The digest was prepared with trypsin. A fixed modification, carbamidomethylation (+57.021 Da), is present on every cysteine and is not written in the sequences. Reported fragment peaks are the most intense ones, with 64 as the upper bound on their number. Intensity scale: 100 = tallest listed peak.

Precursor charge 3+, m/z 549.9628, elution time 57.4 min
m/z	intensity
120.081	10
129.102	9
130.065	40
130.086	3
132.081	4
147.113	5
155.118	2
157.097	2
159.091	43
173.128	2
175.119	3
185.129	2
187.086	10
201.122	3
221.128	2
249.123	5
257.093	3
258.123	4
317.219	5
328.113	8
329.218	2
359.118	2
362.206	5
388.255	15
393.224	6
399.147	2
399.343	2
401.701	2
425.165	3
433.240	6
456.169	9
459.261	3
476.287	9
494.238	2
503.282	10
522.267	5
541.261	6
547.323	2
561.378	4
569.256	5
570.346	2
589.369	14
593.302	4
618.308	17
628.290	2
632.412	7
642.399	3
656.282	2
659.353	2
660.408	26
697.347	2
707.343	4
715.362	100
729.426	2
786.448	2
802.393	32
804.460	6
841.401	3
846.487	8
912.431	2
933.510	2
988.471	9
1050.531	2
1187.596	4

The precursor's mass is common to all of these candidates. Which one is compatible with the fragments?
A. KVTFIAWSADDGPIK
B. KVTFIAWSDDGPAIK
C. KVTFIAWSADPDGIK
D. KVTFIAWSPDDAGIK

Option: D; peptide: KVTFIAWSPDDAGIK. Matching the b and y ions to the spectrum gives 11 for A, 11 for B, 12 for C and 15 for D.

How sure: 99%
Matched peaks: 715.362 y(7), 159.091 immonium W, 802.393 y(8), 660.408 b(6), 618.308 y(6), 388.255 y(4), 589.369 b(5), 503.282 y(5), 120.081 immonium F, 129.102 y(1)-H2O, 476.287 b(4), 988.471 y(9), 456.169 int. PDDAG, 846.487 b(7), 328.113 int. PDD, 632.412 a(6), 569.256 int. PDDAGI, 362.206 int. TFI, 147.113 y(1), 249.123 int. TF, 317.219 y(3), 561.378 a(5), 258.123 int. AW, 642.399 b(6)-H2O, 201.122 int. VT, 130.086 y(1)-NH3, 459.261 b(4)-NH3, 933.510 b(8), 185.129 int. IA, 359.118 int. DDAG, 401.701 y(8)^2+, 221.128 int. TF-CO, 697.347 y(7)-H2O, 329.218 b(3), 399.147 int. PDDA, 173.128 int. VT-CO